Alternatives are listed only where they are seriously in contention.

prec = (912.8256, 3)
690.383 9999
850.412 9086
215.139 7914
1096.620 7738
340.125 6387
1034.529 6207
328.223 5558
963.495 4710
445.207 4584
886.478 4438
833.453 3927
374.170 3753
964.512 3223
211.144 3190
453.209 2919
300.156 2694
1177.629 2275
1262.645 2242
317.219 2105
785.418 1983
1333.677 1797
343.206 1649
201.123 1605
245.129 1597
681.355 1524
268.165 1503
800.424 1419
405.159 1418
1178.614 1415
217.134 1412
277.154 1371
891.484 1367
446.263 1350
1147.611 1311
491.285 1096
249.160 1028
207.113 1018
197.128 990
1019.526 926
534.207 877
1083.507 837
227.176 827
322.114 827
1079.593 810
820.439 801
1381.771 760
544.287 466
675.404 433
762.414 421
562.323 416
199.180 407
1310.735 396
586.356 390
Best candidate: TLIYLAGSASAEIIADIALC(+57.02)PFEAVK 0.99
Chemical formula: C125H202N28O38S
Calculated monoisotopic mass: 2735.4456 Da
Error: +3.4 ppm
Share of listed intensity explained: 57%
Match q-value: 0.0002
Neutral mass: 2735.455 Da
Order not fixed by the main ion series: T1-L2, L5-A6, G7-I14, P21-F22, A24-K26
Peak identities: 197.128: b2-H2O, 199.180: internal LI-CO, 215.139: b2, 217.134: internal PF-CO, 227.176: internal LI, 245.129: internal PF, 249.160: internal IY-CO, 277.154: internal IY, 300.156: internal IAD, 317.219: y3, 328.223: b3, 374.170: internal PFE, 405.159: internal C(+57.02)PF, 445.207: internal PFEA, 446.263: y4, 491.285: b4, 586.356: b5-H2O, 675.404: b6, 690.383: y6, 850.412: y7, 963.495: y8, 1034.529: y9, 1147.611: y10, 1262.645: y11, 1333.677: y12

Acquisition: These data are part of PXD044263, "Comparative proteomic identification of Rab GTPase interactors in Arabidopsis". The material is from Arabidopsis thaliana. Digestion was done with trypsin. Instrument of acquisition: Q Exactive.